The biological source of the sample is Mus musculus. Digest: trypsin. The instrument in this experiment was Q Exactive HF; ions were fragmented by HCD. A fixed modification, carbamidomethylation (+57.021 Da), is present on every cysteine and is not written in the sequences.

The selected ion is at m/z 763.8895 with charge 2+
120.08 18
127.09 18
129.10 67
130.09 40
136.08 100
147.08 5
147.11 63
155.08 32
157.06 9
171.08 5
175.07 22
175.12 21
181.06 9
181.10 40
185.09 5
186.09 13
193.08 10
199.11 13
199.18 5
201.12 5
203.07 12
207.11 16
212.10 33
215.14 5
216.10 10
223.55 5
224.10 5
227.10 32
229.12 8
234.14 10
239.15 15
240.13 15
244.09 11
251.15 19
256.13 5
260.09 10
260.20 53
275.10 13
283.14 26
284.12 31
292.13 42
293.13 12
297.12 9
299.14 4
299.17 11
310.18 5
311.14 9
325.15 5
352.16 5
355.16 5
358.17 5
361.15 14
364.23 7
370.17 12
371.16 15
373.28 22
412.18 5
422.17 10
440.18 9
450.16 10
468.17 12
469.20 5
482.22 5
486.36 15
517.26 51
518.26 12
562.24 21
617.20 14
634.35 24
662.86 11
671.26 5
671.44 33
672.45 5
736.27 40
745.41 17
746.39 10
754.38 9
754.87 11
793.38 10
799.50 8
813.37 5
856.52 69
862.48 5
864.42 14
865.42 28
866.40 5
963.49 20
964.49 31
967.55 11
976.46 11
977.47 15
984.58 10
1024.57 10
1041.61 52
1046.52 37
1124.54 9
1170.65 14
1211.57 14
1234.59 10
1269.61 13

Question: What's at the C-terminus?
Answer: The residue is lysine (K).

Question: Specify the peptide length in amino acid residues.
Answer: 15 amino acid residues.

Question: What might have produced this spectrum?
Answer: SDGPEGQGQGQLLIK - 0.99

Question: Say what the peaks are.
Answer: 147.11: y1, 260.20: y2, 373.28: y3, 486.36: y4, 671.44: y6, 799.50: y7, 856.52: y8, 984.58: y9, 1041.61: y10, 1170.65: y11, 634.35: y12^2+, 662.86: y13^2+, 203.07: b2, 260.09: b3, 671.26: b7, 129.10: y1-H2O, 130.09: y1-NH3, 967.55: y9-NH3, 1024.57: y10-NH3, 468.17: b5-H2O, 175.07: a2, 299.17: internal-GQL, 412.18: internal-PEGQ, 469.20: internal-PEGQG

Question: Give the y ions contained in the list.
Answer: y1, y2, y3, y4, y6, y7, y8, y9, y10, y11, y12 and y13.

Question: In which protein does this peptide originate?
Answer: Nucleoporin NUP188 (Nup188, Q6ZQH8), residues 798 to 812.

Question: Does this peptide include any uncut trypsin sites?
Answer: No, none.